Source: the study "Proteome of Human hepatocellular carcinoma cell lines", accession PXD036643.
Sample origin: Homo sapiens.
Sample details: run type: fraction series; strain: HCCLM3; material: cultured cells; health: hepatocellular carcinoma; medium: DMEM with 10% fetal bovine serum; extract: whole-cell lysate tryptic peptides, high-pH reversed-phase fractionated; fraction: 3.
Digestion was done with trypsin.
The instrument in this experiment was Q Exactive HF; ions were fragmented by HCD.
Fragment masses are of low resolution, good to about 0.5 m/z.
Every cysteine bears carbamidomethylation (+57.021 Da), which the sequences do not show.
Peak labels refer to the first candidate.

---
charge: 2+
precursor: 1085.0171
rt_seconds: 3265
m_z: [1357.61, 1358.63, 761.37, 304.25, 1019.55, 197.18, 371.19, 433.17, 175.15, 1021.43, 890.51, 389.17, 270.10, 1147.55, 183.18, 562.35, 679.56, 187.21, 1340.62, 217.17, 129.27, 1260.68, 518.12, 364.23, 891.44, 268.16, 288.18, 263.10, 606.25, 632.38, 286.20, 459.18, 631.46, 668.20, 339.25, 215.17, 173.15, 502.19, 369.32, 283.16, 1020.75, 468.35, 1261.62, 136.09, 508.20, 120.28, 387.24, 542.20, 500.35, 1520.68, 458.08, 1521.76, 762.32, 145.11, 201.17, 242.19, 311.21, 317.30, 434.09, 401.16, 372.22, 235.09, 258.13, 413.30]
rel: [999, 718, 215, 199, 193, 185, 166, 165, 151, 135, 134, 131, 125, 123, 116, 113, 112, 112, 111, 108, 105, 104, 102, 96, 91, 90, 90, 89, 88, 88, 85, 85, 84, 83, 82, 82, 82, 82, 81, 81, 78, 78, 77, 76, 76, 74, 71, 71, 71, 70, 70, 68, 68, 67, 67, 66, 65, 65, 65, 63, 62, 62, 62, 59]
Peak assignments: imm(F) (120.28), imm(Y) (136.09), y1 (175.15), a2 (187.21), b2-H2O (197.18), b2 (215.17), a3 (258.13), b3-H2O (268.16), b3 (286.20), y2 (304.25), b4-H2O (369.32), b4 (387.24), y3 (433.17), y3 M+1 (434.09), b5 (502.19), y4 (562.35), b6-NH3 (632.38), y11++ (679.56), y6 (761.37), y6 M+1 (762.32), y7 (890.51), y8 (1019.55), y8 M+1 (1020.75), y9 (1147.55), y10 (1260.68), y11-NH3 (1340.62), y11 (1357.61), y11 M+1 (1358.63), y12 (1520.68), y12 M+1 (1521.76)
Possible identities:
* ITATDFYPLQEEAKEEER: secure
Molecular formula: C95H145N23O35
Calculated mass: 2168.0273 Da
Error: -3.5 ppm
Intensity explained: 62%
Backbone bonds with an ion: 15 of 17
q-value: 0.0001
Taxon: Homo sapiens
Neutral mass: 2168.020 Da